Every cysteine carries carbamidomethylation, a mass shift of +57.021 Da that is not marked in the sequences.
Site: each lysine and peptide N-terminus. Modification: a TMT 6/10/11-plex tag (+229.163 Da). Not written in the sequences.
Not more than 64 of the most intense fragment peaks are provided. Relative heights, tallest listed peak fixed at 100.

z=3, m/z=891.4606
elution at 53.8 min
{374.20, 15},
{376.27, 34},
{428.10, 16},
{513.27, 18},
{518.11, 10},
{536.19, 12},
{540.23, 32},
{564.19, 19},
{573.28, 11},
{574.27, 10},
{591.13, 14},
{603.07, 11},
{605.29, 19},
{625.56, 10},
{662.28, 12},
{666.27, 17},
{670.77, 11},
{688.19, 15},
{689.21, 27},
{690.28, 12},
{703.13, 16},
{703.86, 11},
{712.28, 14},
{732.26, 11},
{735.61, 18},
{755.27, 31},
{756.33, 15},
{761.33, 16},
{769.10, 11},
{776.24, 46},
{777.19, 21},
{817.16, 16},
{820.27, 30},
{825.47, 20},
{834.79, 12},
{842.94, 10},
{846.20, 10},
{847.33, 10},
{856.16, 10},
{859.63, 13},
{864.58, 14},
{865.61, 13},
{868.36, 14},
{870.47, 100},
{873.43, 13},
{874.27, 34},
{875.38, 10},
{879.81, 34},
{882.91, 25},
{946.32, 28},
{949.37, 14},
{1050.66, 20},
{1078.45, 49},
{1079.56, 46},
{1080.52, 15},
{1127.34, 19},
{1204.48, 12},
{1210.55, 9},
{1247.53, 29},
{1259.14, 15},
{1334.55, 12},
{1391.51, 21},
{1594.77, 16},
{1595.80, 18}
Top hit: QLM[+15.9949]ASPSQDMEMPLINQHK (confidence 99%)
Molecular formula: C108[13C]8H192N28[15N]2O35S3
Error: +2.3 ppm
Organism: Homo sapiens
Measured neutral mass: 2671.360 Da
Order taken from the database: Q1-A4, S7-M10, N16-Q17
Assigned peaks: {"y1": 376.27, "y2": 513.27, "y7^2+": 540.23, "y8^2+": 605.29, "b4": 689.21, "b4 isotope": 690.28, "b11^2+": 732.26, "y4": 755.27, "y4 isotope": 756.33, "b5": 776.24, "b5 isotope": 777.19, "b13^2+": 846.20, "y5": 868.36, "b6": 873.43, "y14^2+": 949.37, "y7": 1078.45, "b10": 1334.55}

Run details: Organism: Homo sapiens. Conditions of this sample: material: cells (streptavidin-enriched proximity-labeled proteins); genotype: doxycycline-inducible AT1R-APEX overexpression; extract: biotin-streptavidin enrichment; method: TMT multiplexed labeling, Orbitrap. Proteins were cut into peptides with trypsin. The experiment used CID for fragmentation. The fragment scans are low resolution (about ±0.5 m/z).